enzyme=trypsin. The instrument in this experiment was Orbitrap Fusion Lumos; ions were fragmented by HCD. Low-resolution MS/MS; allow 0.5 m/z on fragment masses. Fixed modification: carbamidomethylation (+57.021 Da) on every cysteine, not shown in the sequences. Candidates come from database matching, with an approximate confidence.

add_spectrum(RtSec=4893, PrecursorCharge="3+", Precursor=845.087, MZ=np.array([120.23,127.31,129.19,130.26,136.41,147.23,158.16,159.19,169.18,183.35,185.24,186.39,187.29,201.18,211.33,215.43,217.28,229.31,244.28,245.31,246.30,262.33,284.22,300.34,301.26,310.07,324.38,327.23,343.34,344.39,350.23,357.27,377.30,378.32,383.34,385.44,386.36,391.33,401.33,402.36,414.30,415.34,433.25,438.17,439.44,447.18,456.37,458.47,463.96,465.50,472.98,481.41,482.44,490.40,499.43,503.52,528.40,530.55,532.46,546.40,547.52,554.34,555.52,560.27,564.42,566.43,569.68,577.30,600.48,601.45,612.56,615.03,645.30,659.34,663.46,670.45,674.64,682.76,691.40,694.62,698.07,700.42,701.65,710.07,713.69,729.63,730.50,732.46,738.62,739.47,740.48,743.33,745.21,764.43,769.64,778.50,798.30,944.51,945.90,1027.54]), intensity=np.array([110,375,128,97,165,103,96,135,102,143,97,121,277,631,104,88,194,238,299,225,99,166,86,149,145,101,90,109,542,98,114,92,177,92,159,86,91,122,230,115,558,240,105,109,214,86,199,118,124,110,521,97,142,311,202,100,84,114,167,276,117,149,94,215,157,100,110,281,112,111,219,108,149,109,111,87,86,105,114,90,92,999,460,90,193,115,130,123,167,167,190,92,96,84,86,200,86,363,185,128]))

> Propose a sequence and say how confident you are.
DINAYNGETPTEK[Carbamyl]LPFPIIDDK
Probability: 0.90

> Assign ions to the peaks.
147.23	y1
262.33	y2
377.30	y3
490.40	y4
700.42	y6
944.51	y8
472.98	y8++
778.50	y13++
229.31	b2
343.34	b3
414.30	b4
577.30	b5
691.40	b6
201.18	a2
120.23	immonium F

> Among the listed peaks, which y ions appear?
y1, y2, y3, y4, y6, y8 and y13.